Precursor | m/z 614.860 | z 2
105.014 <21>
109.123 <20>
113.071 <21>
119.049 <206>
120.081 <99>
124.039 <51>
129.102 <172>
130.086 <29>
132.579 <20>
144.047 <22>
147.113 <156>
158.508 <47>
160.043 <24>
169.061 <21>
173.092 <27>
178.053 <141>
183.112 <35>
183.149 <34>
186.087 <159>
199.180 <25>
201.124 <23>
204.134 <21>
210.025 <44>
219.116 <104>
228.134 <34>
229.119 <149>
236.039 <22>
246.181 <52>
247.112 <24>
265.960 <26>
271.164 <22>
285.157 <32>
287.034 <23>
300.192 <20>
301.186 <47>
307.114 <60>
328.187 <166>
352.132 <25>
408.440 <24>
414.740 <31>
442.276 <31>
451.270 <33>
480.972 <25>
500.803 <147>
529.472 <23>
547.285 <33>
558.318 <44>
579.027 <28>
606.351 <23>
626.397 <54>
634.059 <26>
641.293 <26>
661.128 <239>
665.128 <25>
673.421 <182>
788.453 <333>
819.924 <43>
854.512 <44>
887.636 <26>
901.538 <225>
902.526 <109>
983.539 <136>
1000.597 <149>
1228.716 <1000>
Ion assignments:
- y1, 147.113
- y2, 246.181
- y6, 673.421
- y7, 788.453
- y8, 901.538
- y8++, 451.270
- y9, 1000.597
- y9++, 500.803
- y10++, 558.318
- b2, 229.119
- b3, 328.187
- b8, 854.512
- b9, 983.539
- y1-H2O, 129.102
- y1-NH3, 130.086
- a2, 201.124
- a3, 300.192
- parent-NH3++, 606.351
- parent, 1228.716
Best match: LDVLDGLKEVK (confidence 99%)
PTMs: none
Elemental formula: C55H97N13O18
Calculated monoisotopic mass: 1227.7075 Da
Bonds covered: 8 of 10
Source protein: Adenylosuccinate synthetase (purA, P0A7D6)
Protein positions: 333-343
Protein's organism: Escherichia coli

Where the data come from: Sampled organism(s): Escherichia coli. Recorded for this sample: strain: chi1488 (minicell-producing); material: minicells (cell poles); extract: anti-GFP pull-down of MS2-GFP-bound RNA, on-bead tryptic digest. Protein digestion was performed with trypsin. The measurements were made on Q Exactive Plus. Fragment m/z values are singly charged equivalents where a charge could be assigned, and as recorded otherwise.